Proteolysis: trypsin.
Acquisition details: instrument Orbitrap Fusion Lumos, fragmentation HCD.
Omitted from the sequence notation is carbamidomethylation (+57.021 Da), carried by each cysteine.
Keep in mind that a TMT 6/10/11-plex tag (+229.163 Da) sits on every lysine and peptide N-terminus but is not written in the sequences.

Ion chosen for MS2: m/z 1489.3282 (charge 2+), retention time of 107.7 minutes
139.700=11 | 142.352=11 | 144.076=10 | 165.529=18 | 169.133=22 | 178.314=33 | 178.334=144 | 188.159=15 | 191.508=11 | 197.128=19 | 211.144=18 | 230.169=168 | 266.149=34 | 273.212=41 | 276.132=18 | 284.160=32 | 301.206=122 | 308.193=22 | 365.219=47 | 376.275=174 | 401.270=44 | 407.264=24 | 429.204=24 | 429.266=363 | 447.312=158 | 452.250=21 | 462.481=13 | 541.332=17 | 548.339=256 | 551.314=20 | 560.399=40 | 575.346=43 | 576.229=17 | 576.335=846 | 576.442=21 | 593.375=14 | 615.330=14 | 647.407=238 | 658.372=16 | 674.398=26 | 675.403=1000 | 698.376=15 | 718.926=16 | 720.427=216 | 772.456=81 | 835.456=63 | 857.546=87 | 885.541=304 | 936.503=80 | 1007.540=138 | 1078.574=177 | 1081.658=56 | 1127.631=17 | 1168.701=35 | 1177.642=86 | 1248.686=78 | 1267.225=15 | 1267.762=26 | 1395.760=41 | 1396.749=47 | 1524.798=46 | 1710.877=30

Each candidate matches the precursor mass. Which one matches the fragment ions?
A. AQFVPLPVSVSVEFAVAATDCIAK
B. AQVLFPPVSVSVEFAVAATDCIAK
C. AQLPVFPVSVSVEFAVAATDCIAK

Candidate A. b and y ion matches: 22 for A, 19 for B and 19 for C.

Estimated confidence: firm, 99%
Explained peaks: internal-VP-CO = 169.133, internal-VP = 197.128, internal-PL = 211.144, tag ion = 230.169, internal-PVS-H2O = 266.149, a1 = 273.212, internal-QF = 276.132, internal-PVS = 284.160, b1 = 301.206, y1 = 376.275, a2 = 401.270, internal-VPLP = 407.264, b2 = 429.266, y2 = 447.312, a3 = 548.339, y3 = 560.399, b3 = 576.335, a4 = 647.407, b4-NH3 = 658.372, b4 = 675.403, y4 = 720.427, b5 = 772.456, y5 = 835.456, a6 = 857.546, b6 = 885.541, y6 = 936.503, y7 = 1007.540, y8 = 1078.574, b8 = 1081.658, b9 = 1168.701, y9 = 1177.642, y10 = 1248.686, b10 = 1267.762, y11 = 1395.760, y12 = 1524.798, y14 = 1710.877